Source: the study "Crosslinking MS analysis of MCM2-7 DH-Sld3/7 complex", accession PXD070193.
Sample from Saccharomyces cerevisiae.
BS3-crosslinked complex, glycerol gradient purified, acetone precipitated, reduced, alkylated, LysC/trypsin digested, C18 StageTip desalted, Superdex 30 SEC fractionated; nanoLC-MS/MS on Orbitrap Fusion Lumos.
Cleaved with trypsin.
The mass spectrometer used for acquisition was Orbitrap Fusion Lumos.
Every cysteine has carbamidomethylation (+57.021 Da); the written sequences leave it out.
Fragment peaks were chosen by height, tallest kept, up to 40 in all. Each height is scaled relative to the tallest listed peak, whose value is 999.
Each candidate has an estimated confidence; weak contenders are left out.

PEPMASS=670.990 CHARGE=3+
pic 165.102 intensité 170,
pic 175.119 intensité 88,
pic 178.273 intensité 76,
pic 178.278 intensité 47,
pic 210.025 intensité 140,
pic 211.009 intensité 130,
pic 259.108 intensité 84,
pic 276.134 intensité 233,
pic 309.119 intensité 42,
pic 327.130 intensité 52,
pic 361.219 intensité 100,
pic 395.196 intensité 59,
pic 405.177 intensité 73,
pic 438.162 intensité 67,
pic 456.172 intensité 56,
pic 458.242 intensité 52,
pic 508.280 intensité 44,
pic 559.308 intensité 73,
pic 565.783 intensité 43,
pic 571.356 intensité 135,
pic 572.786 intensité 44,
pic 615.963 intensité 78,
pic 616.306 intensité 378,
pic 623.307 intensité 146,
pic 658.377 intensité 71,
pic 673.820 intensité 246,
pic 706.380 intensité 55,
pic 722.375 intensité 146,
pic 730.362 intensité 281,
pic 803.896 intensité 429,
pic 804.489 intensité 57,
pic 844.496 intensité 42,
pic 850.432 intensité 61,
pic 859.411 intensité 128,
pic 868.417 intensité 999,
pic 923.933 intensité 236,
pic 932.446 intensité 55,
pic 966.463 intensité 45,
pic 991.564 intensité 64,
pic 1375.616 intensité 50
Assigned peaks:
y1+: 175.12
y3+: 361.22
y9++: 565.78
y10++: 616.31
y11++: 673.82
y12++: 730.36
y13++: 803.90
y14++: 868.42
y15++: 932.45
b2+: 276.13
b3+: 405.18
y8-NH3+: 966.46
y14-H2O++: 859.41
y15-NH3++: 923.93
b2-NH3+: 259.11
Candidate: FQEFLDTFTSYRDSVR
Confidence: firm, 99%
Runners-up: none in contention
Molecular formula: C91H131N23O29; Share of listed intensity explained: 64%; Cleavages seen: 9 of 15; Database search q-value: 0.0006; Protein's organism: Saccharomyces cerevisiae